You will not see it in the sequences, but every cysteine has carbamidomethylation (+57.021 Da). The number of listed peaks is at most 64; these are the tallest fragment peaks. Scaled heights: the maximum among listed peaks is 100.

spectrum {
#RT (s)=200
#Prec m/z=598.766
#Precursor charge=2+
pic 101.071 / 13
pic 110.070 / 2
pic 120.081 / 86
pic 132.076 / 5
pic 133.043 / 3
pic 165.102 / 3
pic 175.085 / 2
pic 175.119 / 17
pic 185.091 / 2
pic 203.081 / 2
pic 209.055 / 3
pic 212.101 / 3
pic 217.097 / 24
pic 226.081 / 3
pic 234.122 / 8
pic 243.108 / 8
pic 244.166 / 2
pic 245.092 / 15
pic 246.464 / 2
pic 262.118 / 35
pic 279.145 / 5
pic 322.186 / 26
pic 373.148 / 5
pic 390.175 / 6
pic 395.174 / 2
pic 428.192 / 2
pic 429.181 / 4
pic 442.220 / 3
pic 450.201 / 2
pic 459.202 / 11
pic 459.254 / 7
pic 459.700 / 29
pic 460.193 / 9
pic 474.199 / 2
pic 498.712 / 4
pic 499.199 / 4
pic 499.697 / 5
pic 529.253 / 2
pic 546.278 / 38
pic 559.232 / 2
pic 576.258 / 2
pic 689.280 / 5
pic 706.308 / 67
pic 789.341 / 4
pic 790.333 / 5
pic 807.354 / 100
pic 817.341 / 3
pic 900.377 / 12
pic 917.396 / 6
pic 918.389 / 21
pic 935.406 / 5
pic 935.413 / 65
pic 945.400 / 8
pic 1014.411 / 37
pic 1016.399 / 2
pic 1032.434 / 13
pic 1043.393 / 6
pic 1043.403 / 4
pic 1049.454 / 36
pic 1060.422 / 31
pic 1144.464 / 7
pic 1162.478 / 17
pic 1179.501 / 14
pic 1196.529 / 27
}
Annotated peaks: 175.12 (y1 +R), 322.19 (y2 +F), 546.28 (y4 +SH), 706.31 (y5 +C), 807.35 (y6 +T), 935.41 (y7 +Q), 1049.45 (y8 +N), 262.12 (b2 +FN), 390.18 (b3 +Q), 442.22 (y3-NH3), 529.25 (y4-NH3), 689.28 (y5-NH3), 789.34 (y6-H2O), 790.33 (y6-NH3), 395.17 (y6-H2O^2), 917.40 (y7-H2O), 918.39 (y7-NH3), 459.20 (y7-H2O^2), 459.70 (y7-NH3^2), 1032.43 (y8-NH3), 245.09 (b2-NH3), 373.15 (b3-NH3), 474.20 (b4-NH3), 234.12 (a2), 1196.53 (p), 243.11 (int NQ), 101.07 (imm Q), 110.07 (imm H), 120.08 (imm F), 133.04 (imm C(cam))
Best match: FNQTCSHFR
Probability correct: 99%
Alternatives: nothing close
PTMs: only the fixed ones; Chemical formula: C51H73N17O15S; Matched intensity: 73%; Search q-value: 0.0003; Measured neutral mass: 1195.517 Da; Order taken from the database: S6-H7

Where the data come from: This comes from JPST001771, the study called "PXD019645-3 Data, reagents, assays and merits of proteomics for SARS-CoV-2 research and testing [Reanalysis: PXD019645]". The sample: material: cells. The sample was digested using trypsin. Instrument for these spectra: Orbitrap Fusion Lumos.